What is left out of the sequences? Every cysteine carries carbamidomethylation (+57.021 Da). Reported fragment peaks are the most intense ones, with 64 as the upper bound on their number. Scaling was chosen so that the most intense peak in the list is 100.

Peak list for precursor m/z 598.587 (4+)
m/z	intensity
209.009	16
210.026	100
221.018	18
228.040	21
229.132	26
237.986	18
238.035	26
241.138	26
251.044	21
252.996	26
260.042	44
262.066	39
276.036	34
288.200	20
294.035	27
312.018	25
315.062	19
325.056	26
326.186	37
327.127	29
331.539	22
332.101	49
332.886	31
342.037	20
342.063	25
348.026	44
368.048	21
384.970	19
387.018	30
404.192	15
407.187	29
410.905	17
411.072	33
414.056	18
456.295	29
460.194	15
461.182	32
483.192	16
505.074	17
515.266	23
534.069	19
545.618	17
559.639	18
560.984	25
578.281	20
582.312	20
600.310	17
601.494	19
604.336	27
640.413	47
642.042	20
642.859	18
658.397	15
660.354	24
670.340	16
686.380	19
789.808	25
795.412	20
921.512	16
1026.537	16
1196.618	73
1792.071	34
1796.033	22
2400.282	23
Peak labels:
ion	m/z
y6	658.397
Best candidate: ARRPSVGNIQEANNLLNIIKGN
Conf.: low
Next best: none close
Neutral mass: 2390.319 Da

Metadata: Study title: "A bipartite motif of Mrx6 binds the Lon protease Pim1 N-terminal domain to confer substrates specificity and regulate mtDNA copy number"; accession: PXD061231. The specimen is from Saccharomyces cerevisiae. Experimental condition: material: mitochondria. Peptides were produced with trypsin as the protease. The mass spectrometer used for acquisition was impact II. Charge deconvolution was applied to those fragments whose charge was readable.